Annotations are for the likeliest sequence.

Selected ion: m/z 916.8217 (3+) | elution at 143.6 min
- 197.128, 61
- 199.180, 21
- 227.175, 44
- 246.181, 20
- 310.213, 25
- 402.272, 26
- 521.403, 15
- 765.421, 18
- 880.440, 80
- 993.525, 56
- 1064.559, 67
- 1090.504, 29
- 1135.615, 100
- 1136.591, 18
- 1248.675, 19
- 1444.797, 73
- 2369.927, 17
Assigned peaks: 246.18 = y2 +VK | 402.27 = y4 +GV | 765.42 = y7 +EAY | 880.44 = y8 +D | 993.53 = y9 +I | 1064.56 = y10 +A | 1135.62 = y11 +A | 1248.68 = y12 +L | 1444.80 = y14 +PV | 227.18 = b2 +IL | 1090.50 = b11 | 199.18 = a2 | 197.13 = int. PV | 310.21 = int. PVL
Peptide candidates:
  ILSAASC(+57.02)TTNAITPVLAAIDEAYGVVK (0.90)
Formula: C121H202N30O40S
Calculated monoisotopic mass: 2747.4415 Da
Mass error: +0.6 ppm
Matched intensity: 93%
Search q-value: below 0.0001
Neutral mass: 2747.443 Da
Order not shown by the fragments: S3-A11, I12-T13, P14-V15, E21-Y23, G24-V25, V26-K27

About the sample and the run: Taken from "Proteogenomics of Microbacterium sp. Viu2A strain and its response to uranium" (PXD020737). The sample was taken from Microbacterium sp. Recorded for this sample: strain: Viu2A. The enzyme used for digestion was trypsin. The mass spectrometer used for acquisition was Q Exactive HF.